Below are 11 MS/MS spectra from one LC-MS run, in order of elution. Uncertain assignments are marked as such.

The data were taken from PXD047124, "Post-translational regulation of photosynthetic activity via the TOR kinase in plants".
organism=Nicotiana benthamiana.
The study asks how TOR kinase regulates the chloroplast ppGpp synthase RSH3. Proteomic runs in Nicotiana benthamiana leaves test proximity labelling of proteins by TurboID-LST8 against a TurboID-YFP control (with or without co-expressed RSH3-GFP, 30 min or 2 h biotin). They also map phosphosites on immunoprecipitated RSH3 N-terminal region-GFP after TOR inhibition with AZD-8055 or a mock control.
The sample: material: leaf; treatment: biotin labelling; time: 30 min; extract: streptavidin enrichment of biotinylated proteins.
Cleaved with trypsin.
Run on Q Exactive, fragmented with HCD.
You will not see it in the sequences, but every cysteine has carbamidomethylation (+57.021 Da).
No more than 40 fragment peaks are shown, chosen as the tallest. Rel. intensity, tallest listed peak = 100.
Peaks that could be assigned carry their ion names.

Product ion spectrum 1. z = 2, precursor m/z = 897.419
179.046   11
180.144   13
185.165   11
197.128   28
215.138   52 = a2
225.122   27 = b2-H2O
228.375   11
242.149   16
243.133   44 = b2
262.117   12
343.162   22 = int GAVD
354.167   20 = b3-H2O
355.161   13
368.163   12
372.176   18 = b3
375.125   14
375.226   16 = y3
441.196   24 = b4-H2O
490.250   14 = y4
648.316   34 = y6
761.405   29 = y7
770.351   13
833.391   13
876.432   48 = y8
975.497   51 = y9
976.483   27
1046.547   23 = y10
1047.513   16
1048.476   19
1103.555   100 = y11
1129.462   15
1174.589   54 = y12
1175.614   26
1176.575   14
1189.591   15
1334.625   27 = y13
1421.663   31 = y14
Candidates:
* ELESCAGAVDLSADLDK with an M+1 precursor [confident]

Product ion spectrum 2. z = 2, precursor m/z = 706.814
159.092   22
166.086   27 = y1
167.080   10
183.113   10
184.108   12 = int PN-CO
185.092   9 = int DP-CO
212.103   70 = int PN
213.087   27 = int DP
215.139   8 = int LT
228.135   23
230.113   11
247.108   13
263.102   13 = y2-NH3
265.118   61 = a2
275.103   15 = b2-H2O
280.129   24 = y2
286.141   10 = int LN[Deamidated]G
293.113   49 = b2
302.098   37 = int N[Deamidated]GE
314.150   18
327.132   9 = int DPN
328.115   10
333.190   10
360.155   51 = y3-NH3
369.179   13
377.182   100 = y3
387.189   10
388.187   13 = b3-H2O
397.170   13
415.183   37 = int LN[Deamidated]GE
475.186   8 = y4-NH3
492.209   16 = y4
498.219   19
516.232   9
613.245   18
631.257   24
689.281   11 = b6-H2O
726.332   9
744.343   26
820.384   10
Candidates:
* EYLN[Deamidated]GELTDPNF [fairly confident]

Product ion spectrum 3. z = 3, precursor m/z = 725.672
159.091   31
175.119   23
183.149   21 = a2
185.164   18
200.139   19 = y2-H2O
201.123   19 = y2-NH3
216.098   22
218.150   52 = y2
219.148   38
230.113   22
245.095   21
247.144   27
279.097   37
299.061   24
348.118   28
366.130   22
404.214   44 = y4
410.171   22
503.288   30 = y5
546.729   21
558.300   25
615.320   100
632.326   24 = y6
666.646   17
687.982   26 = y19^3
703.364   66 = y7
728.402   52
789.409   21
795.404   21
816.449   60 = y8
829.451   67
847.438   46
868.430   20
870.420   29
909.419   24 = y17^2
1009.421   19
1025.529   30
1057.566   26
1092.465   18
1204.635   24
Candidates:
* LPM[Oxidation]FGCTDATQVLAEVGEAK, carrying a sodium ion in place of a proton (+21.982 Da) at an undetermined site [tentative]

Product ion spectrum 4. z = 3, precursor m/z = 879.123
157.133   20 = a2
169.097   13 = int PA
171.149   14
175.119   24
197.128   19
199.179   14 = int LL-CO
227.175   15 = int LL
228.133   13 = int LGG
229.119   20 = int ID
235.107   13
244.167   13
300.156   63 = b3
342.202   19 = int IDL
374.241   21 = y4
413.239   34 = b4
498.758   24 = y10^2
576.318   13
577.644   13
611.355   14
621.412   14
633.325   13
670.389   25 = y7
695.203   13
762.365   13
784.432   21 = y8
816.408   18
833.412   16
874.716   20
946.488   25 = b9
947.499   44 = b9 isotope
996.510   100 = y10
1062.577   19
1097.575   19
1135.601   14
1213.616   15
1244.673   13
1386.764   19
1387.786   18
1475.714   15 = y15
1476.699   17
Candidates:
* AIDLLYDAALVSSGFTPDNPAQLGGK with an M+2 precursor [fairly confident]

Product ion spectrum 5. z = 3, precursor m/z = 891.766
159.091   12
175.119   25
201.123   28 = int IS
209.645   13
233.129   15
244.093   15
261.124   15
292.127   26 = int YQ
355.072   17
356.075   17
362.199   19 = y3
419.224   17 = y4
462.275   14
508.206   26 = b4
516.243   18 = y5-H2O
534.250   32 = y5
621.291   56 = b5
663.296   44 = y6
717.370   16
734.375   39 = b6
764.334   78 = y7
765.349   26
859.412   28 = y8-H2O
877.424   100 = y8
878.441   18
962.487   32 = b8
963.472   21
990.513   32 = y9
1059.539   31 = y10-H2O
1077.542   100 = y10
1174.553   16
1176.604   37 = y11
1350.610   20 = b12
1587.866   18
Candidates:
* TDYQLIDISEDGFVSLLTEN[Deamidated]GNTK [confident]

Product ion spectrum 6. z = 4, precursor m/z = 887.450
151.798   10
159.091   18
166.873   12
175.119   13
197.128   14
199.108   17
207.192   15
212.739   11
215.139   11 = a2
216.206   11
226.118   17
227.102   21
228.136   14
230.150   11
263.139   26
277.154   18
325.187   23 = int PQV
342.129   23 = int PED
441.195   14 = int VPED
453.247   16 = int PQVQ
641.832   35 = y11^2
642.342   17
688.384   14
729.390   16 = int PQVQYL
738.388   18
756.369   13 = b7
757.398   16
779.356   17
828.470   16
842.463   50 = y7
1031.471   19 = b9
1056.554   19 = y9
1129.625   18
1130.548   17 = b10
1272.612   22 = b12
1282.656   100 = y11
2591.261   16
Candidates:
* ELVDDLAM[Oxidation]QVAAYPQVQYLVPEDVPEEIINK with an M+2 precursor [tentative]

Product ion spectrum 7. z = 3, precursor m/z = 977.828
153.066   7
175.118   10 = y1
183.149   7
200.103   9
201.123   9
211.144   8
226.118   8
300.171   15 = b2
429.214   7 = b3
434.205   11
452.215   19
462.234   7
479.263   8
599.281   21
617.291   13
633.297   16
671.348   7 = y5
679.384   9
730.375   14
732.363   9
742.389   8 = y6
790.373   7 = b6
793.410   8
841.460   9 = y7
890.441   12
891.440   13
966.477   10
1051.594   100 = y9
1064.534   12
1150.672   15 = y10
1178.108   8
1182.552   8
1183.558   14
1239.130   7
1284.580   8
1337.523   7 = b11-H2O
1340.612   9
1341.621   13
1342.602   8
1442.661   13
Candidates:
* LWEPTYEDSM[Oxidation]SLIAQVPLVAAYVYR with an M+1 precursor [fairly confident]

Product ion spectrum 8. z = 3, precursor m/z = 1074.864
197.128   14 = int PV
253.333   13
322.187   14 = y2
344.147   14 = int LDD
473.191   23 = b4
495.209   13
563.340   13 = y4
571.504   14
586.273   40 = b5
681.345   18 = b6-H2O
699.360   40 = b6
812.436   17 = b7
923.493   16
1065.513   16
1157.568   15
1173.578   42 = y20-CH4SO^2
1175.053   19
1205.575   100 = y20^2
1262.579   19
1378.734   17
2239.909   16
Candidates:
* ELDDIIIPPSPVM[Oxidation]YLDDSETWNVQLFR with an M+1 precursor [doubtful]
* ELDDIIIPPSPVMYLDDSETW[Oxidation]NVQLFR with an M+1 precursor [doubtful]
Same sequence; the site is what is uncertain.

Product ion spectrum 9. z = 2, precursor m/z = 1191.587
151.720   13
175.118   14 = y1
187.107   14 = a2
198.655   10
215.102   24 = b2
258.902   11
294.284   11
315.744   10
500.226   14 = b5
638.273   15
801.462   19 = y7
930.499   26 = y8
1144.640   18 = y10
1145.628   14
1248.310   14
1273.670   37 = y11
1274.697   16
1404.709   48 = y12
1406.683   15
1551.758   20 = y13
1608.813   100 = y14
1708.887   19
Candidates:
* DVLDGSSVGFMETLENSLAQLR with an M+1 precursor [fairly confident]

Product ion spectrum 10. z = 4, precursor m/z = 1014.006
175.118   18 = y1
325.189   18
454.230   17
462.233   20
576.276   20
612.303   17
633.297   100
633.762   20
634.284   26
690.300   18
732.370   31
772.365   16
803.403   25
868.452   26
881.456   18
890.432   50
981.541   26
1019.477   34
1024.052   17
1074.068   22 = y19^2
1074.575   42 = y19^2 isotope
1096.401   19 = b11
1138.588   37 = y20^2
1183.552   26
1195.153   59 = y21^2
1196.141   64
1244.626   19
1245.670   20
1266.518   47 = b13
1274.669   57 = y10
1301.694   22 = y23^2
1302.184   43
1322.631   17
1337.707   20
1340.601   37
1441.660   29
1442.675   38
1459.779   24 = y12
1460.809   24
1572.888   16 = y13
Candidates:
* TDSEGGFESDAVAIANVLETSSAEVIGKPYYYLSVLTR with an M+1 precursor [tentative]
* TDSEGGFESDAVAIAN[Deamidated]VLETSSAEVIGKPYYYLSVLTR [tentative]
Either deamidation, or the instrument picked a heavier isotope.

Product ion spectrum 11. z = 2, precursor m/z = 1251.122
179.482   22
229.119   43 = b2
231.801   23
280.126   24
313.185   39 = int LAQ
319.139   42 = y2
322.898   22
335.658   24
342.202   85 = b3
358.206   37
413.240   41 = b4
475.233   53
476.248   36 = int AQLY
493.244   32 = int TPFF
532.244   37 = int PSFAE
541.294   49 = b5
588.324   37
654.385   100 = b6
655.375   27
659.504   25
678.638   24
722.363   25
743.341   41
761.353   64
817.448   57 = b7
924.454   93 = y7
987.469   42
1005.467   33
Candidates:
* DLLAQLYPSFAEGATPFFTLNW [fairly confident]